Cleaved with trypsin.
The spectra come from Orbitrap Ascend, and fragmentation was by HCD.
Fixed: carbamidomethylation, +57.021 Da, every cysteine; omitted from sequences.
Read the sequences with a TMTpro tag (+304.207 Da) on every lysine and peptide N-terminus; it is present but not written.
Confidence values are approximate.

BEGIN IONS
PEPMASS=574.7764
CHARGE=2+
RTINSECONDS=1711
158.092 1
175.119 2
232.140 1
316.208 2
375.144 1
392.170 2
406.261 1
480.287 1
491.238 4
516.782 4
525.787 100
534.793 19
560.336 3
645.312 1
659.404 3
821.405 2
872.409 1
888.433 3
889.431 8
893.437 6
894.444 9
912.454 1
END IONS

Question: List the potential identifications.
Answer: TAT[Phospho]VCGR (prob. 0.98)

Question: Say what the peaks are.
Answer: {"y1-NH3": 158.092, "y1": 175.119, "y2": 232.140, "y3-NH3": 375.144, "y3": 392.170, "b1": 406.261, "y4": 491.238, "p-H3PO4^2": 525.787, "b3-H3PO4": 560.336, "y6-H3PO4": 645.312, "b4-H3PO4": 659.404}

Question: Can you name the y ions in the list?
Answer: y1, y2, y3 and y4.

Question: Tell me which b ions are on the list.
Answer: b1.

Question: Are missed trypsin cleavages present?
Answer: Missed sites: 0.